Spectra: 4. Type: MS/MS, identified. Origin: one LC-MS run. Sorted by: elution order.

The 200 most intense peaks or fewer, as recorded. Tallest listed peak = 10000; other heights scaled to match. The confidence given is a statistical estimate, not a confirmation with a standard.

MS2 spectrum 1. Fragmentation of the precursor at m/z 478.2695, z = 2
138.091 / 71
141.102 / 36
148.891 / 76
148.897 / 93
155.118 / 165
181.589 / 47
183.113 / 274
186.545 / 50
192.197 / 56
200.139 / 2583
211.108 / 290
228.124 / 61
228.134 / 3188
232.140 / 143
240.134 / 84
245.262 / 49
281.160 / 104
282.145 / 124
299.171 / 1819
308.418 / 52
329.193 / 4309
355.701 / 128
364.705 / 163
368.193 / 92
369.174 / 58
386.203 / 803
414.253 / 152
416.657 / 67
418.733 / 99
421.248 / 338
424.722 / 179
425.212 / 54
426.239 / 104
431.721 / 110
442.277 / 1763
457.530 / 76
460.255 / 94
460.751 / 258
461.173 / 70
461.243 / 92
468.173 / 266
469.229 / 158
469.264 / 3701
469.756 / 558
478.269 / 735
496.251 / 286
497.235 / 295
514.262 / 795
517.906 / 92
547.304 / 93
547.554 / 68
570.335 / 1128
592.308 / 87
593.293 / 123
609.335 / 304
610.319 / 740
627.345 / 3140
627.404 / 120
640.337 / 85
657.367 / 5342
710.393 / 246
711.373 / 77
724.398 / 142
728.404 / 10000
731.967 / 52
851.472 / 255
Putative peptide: NLASQIPGR
Assignment confidence: very strong, 99%
Competing matches: n/a
Calculated mass: 954.5247 Da
Fragment matches:
200.139 → a2
211.108 → b2-NH3
228.134 → b2
232.140 → y2
281.160 → b3-H2O
282.145 → b3-NH3
299.171 → b3
329.193 → y3
355.701 → y7-H2O^2+
364.705 → y7^2+
368.193 → b4-H2O
369.174 → b4-NH3
386.203 → b4
421.248 → y8^2+
442.277 → y4
469.264 → parent-H2O^2+
469.756 → parent-NH3^2+
478.269 → parent^2+
496.251 → b5-H2O
497.235 → b5-NH3
514.262 → b5
570.335 → y5
609.335 → b6-H2O
610.319 → b6-NH3
627.345 → b6
640.337 → y6-NH3
657.367 → y6
710.393 → y7-H2O
711.373 → y7-NH3
724.398 → b7
728.404 → y7

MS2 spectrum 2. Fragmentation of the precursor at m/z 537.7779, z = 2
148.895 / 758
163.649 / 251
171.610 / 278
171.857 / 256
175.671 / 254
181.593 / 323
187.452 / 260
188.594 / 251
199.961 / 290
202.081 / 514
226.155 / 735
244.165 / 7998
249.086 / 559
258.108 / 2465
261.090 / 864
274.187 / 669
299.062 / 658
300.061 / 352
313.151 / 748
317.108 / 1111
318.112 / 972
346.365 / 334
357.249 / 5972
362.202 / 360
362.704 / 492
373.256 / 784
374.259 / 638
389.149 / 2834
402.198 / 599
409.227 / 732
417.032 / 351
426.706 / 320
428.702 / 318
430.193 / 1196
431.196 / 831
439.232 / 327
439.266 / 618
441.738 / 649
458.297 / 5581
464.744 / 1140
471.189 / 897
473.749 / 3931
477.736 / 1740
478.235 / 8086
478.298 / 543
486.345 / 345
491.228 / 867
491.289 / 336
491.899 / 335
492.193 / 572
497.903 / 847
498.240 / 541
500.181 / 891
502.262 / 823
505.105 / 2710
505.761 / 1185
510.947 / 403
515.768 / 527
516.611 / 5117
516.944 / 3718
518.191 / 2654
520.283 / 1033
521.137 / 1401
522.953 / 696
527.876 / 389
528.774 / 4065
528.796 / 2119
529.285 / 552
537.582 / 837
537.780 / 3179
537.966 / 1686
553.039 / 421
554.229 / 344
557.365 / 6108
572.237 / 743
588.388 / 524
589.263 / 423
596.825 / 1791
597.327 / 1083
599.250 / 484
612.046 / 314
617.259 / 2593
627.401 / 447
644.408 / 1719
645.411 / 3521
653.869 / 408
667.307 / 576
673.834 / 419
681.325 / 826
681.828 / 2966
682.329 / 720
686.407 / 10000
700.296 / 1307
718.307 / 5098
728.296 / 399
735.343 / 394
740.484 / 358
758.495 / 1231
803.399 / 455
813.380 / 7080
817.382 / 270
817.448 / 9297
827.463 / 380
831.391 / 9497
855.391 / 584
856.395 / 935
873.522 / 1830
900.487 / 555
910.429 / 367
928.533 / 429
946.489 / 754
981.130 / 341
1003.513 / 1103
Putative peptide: AGEMEVTLPK
Assignment confidence: very strong, 99%
Competing matches: n/a
Calculated mass: 1073.5427 Da
Fragment matches:
226.155 → y2-H2O
244.165 → y2
258.108 → b3
261.090 → int EM
318.112 → int GEM
357.249 → y3
389.149 → b4
409.227 → y7^2+
458.297 → y4
464.744 → y8-H2O^2+
473.749 → y8^2+
500.181 → b5-H2O
502.262 → y9^2+
518.191 → b5
528.774 → parent-H2O^2+
537.780 → parent^2+
557.365 → y5
589.263 → a6
599.250 → b6-H2O
617.259 → b6
686.407 → y6
700.296 → b7-H2O
718.307 → b7
803.399 → a8
813.380 → b8-H2O
817.448 → y7
831.391 → b8
910.429 → b9-H2O
946.489 → y8
1003.513 → y9

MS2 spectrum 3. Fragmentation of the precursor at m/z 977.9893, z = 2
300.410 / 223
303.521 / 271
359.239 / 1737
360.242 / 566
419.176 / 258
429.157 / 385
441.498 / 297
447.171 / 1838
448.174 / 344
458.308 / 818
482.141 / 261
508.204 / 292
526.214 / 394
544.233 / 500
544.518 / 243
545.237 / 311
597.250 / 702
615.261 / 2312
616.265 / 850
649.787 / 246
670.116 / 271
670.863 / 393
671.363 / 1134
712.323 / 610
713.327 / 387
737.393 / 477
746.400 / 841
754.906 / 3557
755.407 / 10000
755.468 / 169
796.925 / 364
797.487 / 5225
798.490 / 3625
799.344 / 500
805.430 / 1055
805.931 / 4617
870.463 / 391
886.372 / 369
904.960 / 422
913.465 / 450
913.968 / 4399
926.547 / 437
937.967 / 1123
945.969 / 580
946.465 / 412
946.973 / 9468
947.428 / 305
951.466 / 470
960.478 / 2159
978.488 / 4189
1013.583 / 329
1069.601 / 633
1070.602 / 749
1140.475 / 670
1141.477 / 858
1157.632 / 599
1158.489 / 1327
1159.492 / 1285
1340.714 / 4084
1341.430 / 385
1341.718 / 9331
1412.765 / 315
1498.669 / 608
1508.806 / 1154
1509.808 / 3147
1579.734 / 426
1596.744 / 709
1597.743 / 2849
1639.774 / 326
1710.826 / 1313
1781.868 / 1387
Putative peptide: [Acetyl]-SSETPAPSSGSQPELVLAR
Assignment confidence: very strong, 99%
Competing matches: n/a
Calculated mass: 1953.9643 Da
Fragment matches:
359.239 → y3
360.242 → y3 iso1
419.176 → a4
429.157 → b4-H2O
447.171 → b4
448.174 → b4 iso1
458.308 → y4
526.214 → b5-H2O
544.233 → int PSSGSQ
545.237 → int PSSGSQ iso1
597.250 → b6-H2O
615.261 → b6
616.265 → b6 iso1
670.863 → y13^2+
746.400 → y15-NH3^2+
754.906 → y15^2+
797.487 → y7
798.490 → y7 iso1
799.344 → b8
805.430 → y16^2+
886.372 → b9
904.960 → y18-NH3^2+
913.465 → y18^2+
1069.601 → y10
1070.602 → y10 iso1
1140.475 → b12-H2O
1141.477 → b12-H2O iso1
1158.489 → b12
1159.492 → b12 iso1
1340.714 → y13
1508.806 → y15
1596.744 → b16

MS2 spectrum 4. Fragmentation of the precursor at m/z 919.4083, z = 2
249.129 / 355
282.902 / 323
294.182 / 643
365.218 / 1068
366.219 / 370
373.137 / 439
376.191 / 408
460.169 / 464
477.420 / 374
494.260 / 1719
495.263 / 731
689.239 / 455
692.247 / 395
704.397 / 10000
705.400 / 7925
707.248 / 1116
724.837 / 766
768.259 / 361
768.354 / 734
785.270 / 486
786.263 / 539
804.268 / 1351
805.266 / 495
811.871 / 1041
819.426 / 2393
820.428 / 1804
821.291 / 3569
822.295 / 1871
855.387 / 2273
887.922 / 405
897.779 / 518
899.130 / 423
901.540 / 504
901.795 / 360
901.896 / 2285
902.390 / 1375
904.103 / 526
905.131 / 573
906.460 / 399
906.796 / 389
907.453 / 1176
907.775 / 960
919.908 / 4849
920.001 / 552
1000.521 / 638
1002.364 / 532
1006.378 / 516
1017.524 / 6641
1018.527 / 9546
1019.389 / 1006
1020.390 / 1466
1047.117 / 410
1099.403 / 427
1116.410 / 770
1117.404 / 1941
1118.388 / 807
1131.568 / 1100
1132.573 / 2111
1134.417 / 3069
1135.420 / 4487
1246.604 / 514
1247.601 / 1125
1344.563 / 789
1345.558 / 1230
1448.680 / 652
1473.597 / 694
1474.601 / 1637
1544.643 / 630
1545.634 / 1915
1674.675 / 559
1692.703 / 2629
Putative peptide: [Acetyl]-SSSSSNDNPTDPIEAFK
Assignment confidence: very strong, 99%
Competing matches: n/a
Calculated mass: 1836.8014 Da
Fragment matches:
294.182 → y2
365.218 → y3
366.219 → y3 iso1
373.137 → b4-H2O
460.169 → b5-H2O
494.260 → y4
495.263 → y4 iso1
689.239 → b7-H2O
704.397 → y6
705.400 → y6 iso1
707.248 → b7
804.268 → b8-NH3
805.266 → b8-NH3 iso1
819.426 → y7
820.428 → y7 iso1
821.291 → b8
822.295 → b8 iso1
1002.364 → b10-NH3
1017.524 → y9
1019.389 → b10
1116.410 → b11-H2O
1131.568 → y10
1134.417 → b11
1246.604 → y11
1344.563 → b13
1345.558 → b13 iso1
1473.597 → b14
1544.643 → b15
1674.675 → b16-NH3

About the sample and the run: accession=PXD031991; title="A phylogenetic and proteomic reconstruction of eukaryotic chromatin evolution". Nuclei isolation, acid (HCl or H2SO4) histone extraction, TCA precipitation; propionic anhydride derivatization, trypsin digestion, phenyl isocyanate derivatization; EASY-nLC 1000, 50 cm C18, 90 min gradient, Orbitrap Fusion Lumos, positive DDA with CID and HCD. Experimental condition: organism: Acanthamoeba castellanii; extract: acid-extracted histones. The digest was prepared with trypsin. Spectra from Orbitrap Fusion Lumos, fragmentation method CID.